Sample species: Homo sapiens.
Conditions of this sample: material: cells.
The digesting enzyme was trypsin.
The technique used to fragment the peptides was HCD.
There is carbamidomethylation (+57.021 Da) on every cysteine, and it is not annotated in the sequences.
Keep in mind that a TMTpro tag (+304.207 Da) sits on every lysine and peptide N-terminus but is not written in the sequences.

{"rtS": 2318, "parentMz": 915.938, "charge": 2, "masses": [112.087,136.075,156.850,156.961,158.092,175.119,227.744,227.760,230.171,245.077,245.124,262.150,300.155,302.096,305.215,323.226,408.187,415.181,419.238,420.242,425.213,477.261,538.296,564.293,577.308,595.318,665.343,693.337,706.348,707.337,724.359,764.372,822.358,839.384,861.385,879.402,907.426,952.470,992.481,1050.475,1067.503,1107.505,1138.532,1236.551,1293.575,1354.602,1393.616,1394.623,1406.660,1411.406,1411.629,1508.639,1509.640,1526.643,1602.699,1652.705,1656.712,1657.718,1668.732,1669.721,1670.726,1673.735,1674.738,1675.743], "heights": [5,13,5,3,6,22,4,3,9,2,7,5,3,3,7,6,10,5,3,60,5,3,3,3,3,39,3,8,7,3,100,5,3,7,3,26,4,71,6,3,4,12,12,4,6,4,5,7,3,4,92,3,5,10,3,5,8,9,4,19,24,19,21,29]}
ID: N[Deamidated]GSEADIDEGLYSR
Confidence in the match: 99%
Mods: deamidation on N1
Formula: C70[13C]7H120N18[15N]2O31
Bonds covered: 13 of 13
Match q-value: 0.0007
From protein: Ubiquitin-like modifier-activating enzyme 1 (UBA1, P22314)
Protein positions: 44-57
Order not shown by the fragments: none
Peaks accounted for: 724.36 [y6], 1411.63 [y13], 952.47 [y8], 420.24 [b1], 595.32 [y5], 879.40 [b6], 175.12 [y1], 136.08 [immonium Y], 1138.53 [y10], 1107.51 [b8], 408.19 [y3-NH3], 693.34 [b4], 1394.62 [y13-H2O M+1], 839.38 [y7], 706.35 [y6-H2O], 305.22 [cleaved tag], 245.12 [y2-NH3], 158.09 [y1-NH3], 1293.58 [b10], 992.48 [b7], 1393.62 [y13-H2O], 764.37 [b5], 415.18 [int. ADID], 262.15 [y2], 425.21 [y3], 112.09 [immonium R-NH3], 1354.60 [y12], 907.43 [parent-NH3^2], 1236.55 [b9], 1067.50 [y9], 302.10 [int. DEG], 564.29 [b3], 822.36 [y7-NH3], 707.34 [y6-NH3], 861.39 [b6-H2O], 1050.48 [y9-NH3], 538.30 [y4], 665.34 [a4], 577.31 [y5-H2O], 1406.66 [b11], 477.26 [b2], 300.16 [int. ADI], 245.08 [int. DE]